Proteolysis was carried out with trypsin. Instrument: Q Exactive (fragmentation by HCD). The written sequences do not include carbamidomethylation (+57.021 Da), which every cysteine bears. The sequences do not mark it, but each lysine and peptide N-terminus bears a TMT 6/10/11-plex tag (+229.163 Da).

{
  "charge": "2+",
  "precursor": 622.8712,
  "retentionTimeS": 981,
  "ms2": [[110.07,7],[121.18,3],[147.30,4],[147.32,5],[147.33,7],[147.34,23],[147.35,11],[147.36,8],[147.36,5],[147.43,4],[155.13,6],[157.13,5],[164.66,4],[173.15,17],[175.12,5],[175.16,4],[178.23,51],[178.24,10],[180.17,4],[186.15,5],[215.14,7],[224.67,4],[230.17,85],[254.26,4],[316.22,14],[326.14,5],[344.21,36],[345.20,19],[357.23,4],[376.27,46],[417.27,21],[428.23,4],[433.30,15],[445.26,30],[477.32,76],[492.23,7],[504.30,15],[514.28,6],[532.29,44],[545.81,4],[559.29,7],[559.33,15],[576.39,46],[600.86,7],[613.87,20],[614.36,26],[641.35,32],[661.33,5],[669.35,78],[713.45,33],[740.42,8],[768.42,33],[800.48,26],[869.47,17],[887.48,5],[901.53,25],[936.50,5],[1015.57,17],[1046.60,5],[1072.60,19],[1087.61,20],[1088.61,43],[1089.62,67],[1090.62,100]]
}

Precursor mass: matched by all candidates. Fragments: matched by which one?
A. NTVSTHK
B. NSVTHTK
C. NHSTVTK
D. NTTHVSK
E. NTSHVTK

Selected: E, NTSHVTK. b and y ions matched to peaks: 6 for A, 6 for B, 8 for C, 6 for D and 13 for E.

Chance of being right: 99%
Matched peaks: 230.17 = intact tag, 669.35 = b4, 477.32 = y2, 576.39 = y3, 376.27 = y1, 532.29 = b3, 344.21 = b1, 768.42 = b5, 713.45 = y4, 641.35 = a4, 445.26 = b2, 800.48 = y5, 614.36 = precursor-NH3²⁺, 901.53 = y6, 417.27 = a2, 613.87 = precursor-H2O²⁺, 869.47 = b6, 504.30 = a3, 316.22 = a1, 740.42 = a5, 110.07 = Imm-H, 514.28 = b3-H2O, 326.14 = int. TSH, 357.23 = y4²⁺, 428.23 = b2-NH3